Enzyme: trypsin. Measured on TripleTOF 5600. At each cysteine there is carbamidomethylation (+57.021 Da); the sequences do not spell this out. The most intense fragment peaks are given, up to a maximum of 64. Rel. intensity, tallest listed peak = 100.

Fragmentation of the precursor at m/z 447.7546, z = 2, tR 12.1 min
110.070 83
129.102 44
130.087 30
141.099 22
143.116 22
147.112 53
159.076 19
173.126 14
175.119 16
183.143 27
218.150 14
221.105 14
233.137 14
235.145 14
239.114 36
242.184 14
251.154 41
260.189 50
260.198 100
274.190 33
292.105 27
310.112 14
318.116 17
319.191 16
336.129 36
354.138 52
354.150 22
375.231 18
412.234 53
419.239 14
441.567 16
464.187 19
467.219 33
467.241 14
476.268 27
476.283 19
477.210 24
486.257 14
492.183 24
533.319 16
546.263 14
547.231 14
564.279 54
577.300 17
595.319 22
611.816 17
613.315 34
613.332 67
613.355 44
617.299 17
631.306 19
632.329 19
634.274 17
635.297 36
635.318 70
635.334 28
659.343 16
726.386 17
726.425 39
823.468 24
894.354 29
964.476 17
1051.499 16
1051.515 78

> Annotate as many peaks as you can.
147.11 -> y(1)+ | 260.20 -> y(2)+ | 476.27 -> y(4)+ | 613.33 -> y(5)+ | 726.43 -> y(6)+ | 823.47 -> y(7)+ | 412.23 -> y(7)++ | 419.24 -> b(4)+ | 635.32 -> b(6)+ | 129.10 -> y(1)-H2O+ | 130.09 -> y(1)-NH3+ | 595.32 -> y(5)-H2O+ | 617.30 -> b(6)-H2O+ | 336.13 -> int HTD-H2O | 354.14 -> int HTD | 564.28 -> int PLHTD | 110.07 -> imm(H)

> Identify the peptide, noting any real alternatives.
APLHTDLK
Certainty: 99%